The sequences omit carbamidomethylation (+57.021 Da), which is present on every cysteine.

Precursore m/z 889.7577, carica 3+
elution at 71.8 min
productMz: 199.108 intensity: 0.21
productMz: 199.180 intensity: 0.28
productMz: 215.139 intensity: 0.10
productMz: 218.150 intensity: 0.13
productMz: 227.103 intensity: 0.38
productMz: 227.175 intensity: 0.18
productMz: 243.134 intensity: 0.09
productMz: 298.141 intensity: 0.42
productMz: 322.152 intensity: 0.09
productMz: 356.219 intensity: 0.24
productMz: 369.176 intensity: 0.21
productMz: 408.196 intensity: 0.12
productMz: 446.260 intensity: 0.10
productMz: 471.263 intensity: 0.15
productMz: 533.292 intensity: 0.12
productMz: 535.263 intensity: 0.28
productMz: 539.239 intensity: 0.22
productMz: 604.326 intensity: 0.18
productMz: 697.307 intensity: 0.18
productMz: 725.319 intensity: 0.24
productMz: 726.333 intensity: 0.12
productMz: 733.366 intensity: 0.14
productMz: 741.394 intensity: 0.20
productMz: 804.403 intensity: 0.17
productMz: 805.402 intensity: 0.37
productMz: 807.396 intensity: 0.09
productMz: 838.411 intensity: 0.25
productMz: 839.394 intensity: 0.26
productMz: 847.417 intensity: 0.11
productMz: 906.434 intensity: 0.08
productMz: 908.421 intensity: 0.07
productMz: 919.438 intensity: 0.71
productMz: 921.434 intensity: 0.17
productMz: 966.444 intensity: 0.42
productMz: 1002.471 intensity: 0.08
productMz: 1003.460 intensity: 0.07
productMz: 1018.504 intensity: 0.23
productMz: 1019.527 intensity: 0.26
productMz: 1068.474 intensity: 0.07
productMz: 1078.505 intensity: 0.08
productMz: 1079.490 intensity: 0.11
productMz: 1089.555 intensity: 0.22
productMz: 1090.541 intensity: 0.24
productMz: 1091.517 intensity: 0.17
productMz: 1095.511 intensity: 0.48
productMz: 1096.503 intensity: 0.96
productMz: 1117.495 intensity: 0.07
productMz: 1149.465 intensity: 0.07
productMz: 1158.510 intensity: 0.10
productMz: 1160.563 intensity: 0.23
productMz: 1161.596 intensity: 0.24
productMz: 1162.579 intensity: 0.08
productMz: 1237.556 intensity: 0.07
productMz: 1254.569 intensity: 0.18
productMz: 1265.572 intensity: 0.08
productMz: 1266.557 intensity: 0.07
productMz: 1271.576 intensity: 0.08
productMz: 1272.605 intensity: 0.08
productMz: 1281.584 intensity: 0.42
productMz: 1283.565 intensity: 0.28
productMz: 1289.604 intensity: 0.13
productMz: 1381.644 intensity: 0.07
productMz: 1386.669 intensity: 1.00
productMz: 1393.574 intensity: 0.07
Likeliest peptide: AQAHMWLQEWPEAAVDAEASVEAK
Match confidence: 99%
Modifications: none; Molecular formula: C118H175N31O38S; Monoisotopic mass: 2666.2435 Da; Intensity explained: 52%; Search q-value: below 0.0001; Species: Sordaria macrospora; Precursor neutral mass: 2666.251 Da
Ions assigned: {"218.150": "y2", "446.260": "y4", "533.292": "y5", "604.326": "y6", "733.366": "y7", "804.403": "y8", "919.438": "y9", "1018.504": "y10", "1089.555": "y11", "1160.563": "y12", "1289.604": "y13", "1386.669": "y14", "408.196": "b4", "539.239": "b5", "725.319": "b6", "838.411": "b7", "966.444": "b8", "1095.511": "b9", "1281.584": "b10", "1272.605": "y13-NH3", "906.434": "y17-H2O^2", "199.108": "internal-PE-CO", "227.103": "internal-PE", "298.141": "internal-PEA", "369.176": "internal-PEAA"}

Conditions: Sample organism: Sordaria macrospora. Sample details: strain: R19027 (wild type); genotype: wild type; genome: PRJNA391581; material: mycelium; time: 7 days; medium: BMM liquid medium; method: trypsin digestion, pH 8. The proteins underwent trypsin digestion.